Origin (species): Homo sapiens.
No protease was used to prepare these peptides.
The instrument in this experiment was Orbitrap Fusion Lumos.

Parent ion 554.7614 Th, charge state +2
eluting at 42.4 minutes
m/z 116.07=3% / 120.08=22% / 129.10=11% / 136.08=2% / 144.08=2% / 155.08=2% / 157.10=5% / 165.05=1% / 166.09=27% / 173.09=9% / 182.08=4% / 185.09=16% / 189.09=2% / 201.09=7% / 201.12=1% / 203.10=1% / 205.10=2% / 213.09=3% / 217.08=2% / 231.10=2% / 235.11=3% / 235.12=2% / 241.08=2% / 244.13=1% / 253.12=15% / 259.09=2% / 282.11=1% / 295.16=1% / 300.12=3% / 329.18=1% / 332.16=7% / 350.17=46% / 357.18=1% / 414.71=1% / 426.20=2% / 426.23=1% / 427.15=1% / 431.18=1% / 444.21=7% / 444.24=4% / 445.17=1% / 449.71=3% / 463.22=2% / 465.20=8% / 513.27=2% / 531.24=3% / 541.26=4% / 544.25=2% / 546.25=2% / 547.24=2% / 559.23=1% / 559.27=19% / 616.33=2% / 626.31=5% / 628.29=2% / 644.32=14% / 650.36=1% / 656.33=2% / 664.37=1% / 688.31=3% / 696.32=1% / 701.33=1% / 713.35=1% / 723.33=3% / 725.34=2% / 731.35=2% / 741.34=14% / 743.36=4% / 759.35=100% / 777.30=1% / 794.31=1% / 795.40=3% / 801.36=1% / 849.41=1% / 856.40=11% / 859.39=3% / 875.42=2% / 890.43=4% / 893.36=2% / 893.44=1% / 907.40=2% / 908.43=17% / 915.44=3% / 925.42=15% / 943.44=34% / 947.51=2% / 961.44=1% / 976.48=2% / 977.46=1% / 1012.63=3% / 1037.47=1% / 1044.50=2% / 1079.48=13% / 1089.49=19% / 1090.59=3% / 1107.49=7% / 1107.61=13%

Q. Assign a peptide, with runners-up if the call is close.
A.
1) AEKDSLDPSF - near certain

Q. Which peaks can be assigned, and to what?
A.
- b7, 759.35
- y3, 350.17
- b9, 943.44
- y1, 166.09
- immonium F, 120.08
- y8, 908.43
- int(PS), 185.09
- b9-H2O, 925.42
- y2, 253.12
- b7-H2O, 741.34
- b6, 644.32
- b8, 856.40
- a2, 173.09
- y4, 465.20
- b4, 444.21
- y3-H2O, 332.16
- b2, 201.09
- int(PS-CO), 157.10
- b6-H2O, 626.31
- y8-H2O, 890.43
- int(KDSL), 444.24
- int(DP), 213.09
- b5, 531.24
- y2-H2O, 235.11
- a9, 915.44
- int(DPS), 300.12
- b4-H2O, 426.20
- a6, 616.33
- b9-H2O++, 463.22
- a7, 731.35
- b3, 329.18
- int(KD), 244.13
- y9, 1037.47
- int(DSLD), 431.18
- int(DPS-H2O), 282.11
- int(SL), 201.12

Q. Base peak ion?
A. m/z 759.35 represents b7, namely the first 7 residues (AEKDSLD), charge 1+.

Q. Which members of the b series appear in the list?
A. b2, b3, b4, b5, b6, b7, b8 and b9.

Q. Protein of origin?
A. KH domain-containing, RNA-binding, signal transduction-associated protein 1 (KHDRBS1, Q07666), residues 109 to 118 (not unique: other genes encoding it, 2).

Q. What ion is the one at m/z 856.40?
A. m/z: 856.40 | Ion: b8 | Description: the first 8 residues (AEKDSLDP), charge 1+